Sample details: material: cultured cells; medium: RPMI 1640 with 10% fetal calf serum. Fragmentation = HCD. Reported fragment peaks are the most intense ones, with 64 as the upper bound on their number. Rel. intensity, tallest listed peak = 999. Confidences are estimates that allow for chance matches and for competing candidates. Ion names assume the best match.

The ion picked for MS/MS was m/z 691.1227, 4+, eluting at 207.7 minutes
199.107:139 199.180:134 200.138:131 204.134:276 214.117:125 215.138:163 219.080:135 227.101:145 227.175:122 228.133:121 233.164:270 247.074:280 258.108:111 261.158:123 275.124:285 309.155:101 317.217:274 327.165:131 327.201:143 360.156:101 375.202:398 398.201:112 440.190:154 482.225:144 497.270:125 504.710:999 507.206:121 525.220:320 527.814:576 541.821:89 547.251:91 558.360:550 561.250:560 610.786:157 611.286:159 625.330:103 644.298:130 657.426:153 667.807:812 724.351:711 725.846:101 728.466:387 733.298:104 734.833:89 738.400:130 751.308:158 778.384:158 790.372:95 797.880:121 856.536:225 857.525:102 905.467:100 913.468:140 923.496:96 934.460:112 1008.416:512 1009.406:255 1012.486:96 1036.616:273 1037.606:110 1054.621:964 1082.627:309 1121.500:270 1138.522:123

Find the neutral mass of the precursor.
The calculation (m/z − 1.00728) × 4 returns 2760.462 Da.

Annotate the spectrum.
204.134 [y2], 317.217 [y3], 558.360 [y6], 657.426 [y7], 728.466 [y8], 1054.621 [y11], 527.814 [y11++], 275.124 [b2], 525.220 [b4], 751.308 [b6], 440.190 [b7++], 1008.416 [b8], 504.710 [b8++], 1121.500 [b9], 561.250 [b9++], 610.786 [b10++], 667.807 [b11++], 724.351 [b12++], 797.880 [b13++], 1036.616 [y11-H2O], 1037.606 [y11-NH3], 507.206 [b4-H2O], 733.298 [b6-H2O], 199.107 [int. PT], 199.180 [int. II-CO], 200.138 [int. NL-CO], 214.117 [int. VN], 227.101 [int. PE], 227.175 [int. II], 228.133 [int. NL], 233.164 [int. LF-CO], 258.108 [int. EQ], 261.158 [int. LF], 309.155 [int. PTQ-H2O], 327.165 [int. PTQ], 327.201 [int. IVN], 375.202 [int. NLF], 398.201 [int. PTQA], 497.270 [int. PTQAV], 611.286 [b10++ iso1]

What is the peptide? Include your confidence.
HHSYPEQEIVNLFIPTQAVGAIIGK
Confidence in the match: confident

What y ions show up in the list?
y2, y3, y6, y7, y8 and y11.